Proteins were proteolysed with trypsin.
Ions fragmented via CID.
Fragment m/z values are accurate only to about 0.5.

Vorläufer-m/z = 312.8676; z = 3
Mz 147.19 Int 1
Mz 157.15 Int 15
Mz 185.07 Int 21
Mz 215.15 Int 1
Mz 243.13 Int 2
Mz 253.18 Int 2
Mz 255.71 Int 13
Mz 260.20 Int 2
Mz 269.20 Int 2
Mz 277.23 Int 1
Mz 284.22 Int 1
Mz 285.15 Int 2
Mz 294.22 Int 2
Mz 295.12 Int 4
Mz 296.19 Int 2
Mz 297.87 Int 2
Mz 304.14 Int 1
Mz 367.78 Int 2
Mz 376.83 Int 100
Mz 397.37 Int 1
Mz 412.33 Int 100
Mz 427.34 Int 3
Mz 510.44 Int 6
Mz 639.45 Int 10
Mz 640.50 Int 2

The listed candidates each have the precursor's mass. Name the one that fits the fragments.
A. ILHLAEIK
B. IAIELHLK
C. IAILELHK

IAIELHLK, choice B.

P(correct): 99%
Annotation: 510.44 = y4+, 255.71 = y4++, 639.45 = y5+, 376.83 = y6++, 412.33 = y7++, 185.07 = b2+, 427.34 = b4+, 157.15 = a2+, 640.50 = y5+ iso1